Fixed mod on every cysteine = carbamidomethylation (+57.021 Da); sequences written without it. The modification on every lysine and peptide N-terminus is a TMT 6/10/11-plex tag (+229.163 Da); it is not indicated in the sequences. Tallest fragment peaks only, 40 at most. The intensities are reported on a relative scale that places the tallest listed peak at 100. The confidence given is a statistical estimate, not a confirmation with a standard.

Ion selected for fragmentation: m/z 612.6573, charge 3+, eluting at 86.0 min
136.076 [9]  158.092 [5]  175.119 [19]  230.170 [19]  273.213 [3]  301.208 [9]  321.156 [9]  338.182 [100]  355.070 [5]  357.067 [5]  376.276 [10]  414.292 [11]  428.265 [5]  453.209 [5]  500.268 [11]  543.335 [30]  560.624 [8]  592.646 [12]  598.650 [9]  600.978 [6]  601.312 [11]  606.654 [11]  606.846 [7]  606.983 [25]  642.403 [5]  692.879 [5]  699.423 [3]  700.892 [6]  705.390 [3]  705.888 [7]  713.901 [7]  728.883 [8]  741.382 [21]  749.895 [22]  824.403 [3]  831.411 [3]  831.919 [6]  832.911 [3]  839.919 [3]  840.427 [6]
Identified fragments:
y1: 175.119
y2: 338.182
y3: 453.209
b1: 301.208
b2: 414.292
b3: 543.335
b4: 642.403
b5: 699.423
b6++: 428.265
b11++: 749.895
y1-NH3: 158.092
y2-NH3: 321.156
b11-NH3++: 741.382
a1: 273.213
precursor-H2O+++: 606.654
precursor-NH3+++: 606.983
imm(Y): 136.076
tag ion: 230.170
Best match: AIEVGRENREDYR
Confidence: 99%
Formula: C74[13C]4H127N24[15N]O26
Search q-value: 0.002
Species: Homo sapiens
Precursor neutral mass: 1834.950 Da
Stretches of unproven order: E7-E10

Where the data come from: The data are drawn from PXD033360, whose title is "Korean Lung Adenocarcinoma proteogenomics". Organism of origin: Homo sapiens. Conditions of this sample: material: lung tissue; clinical group: never-smoker lung adenocarcinoma without EGFR or ALK alteration; extract: tryptic peptides, high-pH reversed-phase fraction, global proteome; fraction: 24. Proteins were proteolysed with trypsin. The mass spectrometer used was Q Exactive, with HCD as the fragmentation method.